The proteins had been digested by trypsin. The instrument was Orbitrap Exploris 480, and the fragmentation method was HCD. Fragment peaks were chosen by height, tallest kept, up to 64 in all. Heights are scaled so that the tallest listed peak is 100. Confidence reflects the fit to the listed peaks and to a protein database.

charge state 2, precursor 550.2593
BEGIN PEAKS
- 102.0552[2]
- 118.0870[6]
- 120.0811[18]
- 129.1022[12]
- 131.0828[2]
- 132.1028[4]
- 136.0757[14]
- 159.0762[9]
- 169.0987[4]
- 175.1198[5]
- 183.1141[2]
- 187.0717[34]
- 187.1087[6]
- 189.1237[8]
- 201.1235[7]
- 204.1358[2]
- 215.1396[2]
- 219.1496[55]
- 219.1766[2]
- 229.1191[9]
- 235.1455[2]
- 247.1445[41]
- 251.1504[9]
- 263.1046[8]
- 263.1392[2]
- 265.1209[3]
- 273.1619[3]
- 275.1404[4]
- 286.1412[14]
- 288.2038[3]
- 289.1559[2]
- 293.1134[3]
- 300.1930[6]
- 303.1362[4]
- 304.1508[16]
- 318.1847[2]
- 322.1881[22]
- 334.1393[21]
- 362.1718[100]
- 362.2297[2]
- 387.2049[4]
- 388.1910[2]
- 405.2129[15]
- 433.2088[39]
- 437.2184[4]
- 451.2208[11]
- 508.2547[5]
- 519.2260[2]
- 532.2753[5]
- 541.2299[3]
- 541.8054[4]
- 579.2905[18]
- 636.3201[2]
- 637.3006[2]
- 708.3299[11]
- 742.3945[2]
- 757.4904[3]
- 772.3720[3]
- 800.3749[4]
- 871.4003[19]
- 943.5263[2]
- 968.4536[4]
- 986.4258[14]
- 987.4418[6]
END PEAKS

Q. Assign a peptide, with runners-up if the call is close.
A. IDYEAGEFR
Estimated probability: 0.99

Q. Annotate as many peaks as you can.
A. y(1) 175.1198; y(2) 322.1881; y(4) 508.2547; y(5) 579.2905; y(6) 708.3299; y(7) 871.4003; y(8) 986.4258; b(2) 229.1191; a(2) 201.1235; int. GEF 334.1393; immonium E 102.0552; immonium F 120.0811; immonium Y 136.0757